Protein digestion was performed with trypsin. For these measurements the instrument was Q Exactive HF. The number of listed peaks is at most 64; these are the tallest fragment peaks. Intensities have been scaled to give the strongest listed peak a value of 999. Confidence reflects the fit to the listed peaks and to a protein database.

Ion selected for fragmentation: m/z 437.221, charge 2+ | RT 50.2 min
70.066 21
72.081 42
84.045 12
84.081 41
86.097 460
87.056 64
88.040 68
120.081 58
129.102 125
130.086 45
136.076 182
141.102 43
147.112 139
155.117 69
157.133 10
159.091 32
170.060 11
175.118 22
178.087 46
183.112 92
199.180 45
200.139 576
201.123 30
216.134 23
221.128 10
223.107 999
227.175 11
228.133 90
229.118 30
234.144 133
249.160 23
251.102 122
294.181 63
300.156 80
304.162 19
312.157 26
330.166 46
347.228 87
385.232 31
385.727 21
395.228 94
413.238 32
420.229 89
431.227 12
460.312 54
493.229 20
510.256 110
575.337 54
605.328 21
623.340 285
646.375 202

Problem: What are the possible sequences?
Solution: SYLDTFK
Confidence: secure, 99%

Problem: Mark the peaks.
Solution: 223.11 (a2), 86.10 (L/I immonium), 623.34 (y5), 136.08 (Y immonium), 147.11 (y1), 129.10 (y1-18), 251.10 (b2), 510.26 (y4), 395.23 (y3), 88.04 (D immonium), 294.18 (y2), 120.08 (F immonium), 330.17 (internal LDT), 130.09 (y1-17), 84.08 (K-17 immonium), 201.12 (internal LD-28), 229.12 (internal LD), 312.16 (internal LDT-18), 605.33 (y5-18), 493.23 (y4-17)
Likely interfering peptide: NIADIISK (2+, m/z 437.25): 228.13 (b2), 234.14 (y2), 347.23 (y3), 460.31 (y4), 575.34 (y5), 646.38 (y6)